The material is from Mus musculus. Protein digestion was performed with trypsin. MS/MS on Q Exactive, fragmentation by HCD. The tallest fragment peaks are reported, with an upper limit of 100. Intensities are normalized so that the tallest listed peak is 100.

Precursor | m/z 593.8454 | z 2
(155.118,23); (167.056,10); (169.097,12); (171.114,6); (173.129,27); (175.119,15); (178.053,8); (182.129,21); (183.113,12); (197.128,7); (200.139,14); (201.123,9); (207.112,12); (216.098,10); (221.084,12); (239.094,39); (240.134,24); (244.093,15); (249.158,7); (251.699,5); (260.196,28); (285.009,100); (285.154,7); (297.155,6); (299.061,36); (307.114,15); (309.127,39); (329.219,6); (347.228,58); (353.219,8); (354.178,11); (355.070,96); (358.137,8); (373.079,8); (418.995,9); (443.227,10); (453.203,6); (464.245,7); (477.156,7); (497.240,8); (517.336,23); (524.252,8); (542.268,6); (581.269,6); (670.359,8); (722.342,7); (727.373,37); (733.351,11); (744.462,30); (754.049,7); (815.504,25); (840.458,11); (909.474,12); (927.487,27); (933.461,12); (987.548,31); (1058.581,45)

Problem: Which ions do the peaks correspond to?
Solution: 260.196 -> y2 +IK, 347.228 -> y3 +S, 517.336 -> y5 +GI, 744.462 -> y8 +GGL, 815.504 -> y9 +A, 987.548 -> y10 +D(+57.02), 1058.581 -> y11 +A, 200.139 -> b2 +KA, 443.227 -> b4 +D(+57.02)A, 670.359 -> b7 +GGL, 727.373 -> b8 +G, 840.458 -> b9 +I, 927.487 -> b10 +S, 464.245 -> b10(2+), 329.219 -> y3-H2O, 182.129 -> b2-H2O, 183.113 -> b2-NH3, 354.178 -> b3-H2O, 909.474 -> b10-H2O, 285.154 -> internal-GGLG, 358.137 -> internal-D(+57.02)AGG

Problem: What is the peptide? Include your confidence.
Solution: KAD(+57.02)AGGLGISIK [highly likely, 90%]

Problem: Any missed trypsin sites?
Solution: 1 skipped, after K1.